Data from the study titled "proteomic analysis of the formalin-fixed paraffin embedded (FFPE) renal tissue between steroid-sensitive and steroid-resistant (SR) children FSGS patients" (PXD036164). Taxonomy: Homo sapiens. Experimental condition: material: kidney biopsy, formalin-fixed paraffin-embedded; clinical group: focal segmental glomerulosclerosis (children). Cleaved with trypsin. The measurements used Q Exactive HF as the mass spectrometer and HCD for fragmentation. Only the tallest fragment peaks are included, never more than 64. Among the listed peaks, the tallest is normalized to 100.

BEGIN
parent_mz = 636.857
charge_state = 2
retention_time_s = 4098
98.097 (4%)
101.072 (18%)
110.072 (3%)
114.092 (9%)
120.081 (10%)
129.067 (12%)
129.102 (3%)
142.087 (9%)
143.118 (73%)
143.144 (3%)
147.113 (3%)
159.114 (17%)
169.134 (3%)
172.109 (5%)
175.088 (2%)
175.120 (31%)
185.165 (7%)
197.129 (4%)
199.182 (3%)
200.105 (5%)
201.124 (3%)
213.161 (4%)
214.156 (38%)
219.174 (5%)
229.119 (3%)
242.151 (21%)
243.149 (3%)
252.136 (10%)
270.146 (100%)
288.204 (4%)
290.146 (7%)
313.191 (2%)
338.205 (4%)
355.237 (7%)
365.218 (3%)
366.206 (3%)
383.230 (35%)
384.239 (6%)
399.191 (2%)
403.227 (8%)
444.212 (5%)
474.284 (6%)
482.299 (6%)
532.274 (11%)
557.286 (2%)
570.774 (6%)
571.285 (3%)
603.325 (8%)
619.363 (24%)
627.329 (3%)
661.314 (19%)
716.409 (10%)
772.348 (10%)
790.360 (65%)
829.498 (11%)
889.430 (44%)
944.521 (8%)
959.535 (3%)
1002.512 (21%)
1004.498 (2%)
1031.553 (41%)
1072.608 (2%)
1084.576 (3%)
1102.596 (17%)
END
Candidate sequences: {"[Carbamidomethyl]-LASDLLEWIR": 0.85, "something unlisted": 0.15}
Modifications: carbamidomethylation on the N-terminus | Elemental formula: C58H93N15O17 | Calculated mass: 1271.6874 Da | Share of listed intensity explained: 34% | Cleavages seen: 9 of 9 | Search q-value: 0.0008 | Measured neutral mass: 1271.699 Da | Order not fixed by the main ion series: none
Assignments: 175.12 y1, 288.20 y2, 474.28 y3, 603.33 y4, 716.41 y5, 829.50 y6, 944.52 y7, 1031.55 y8, 1102.60 y9, 242.15 b2, 444.21 b4, 557.29 b5, 1084.58 y9-H2O, 143.12 a1, 214.16 a2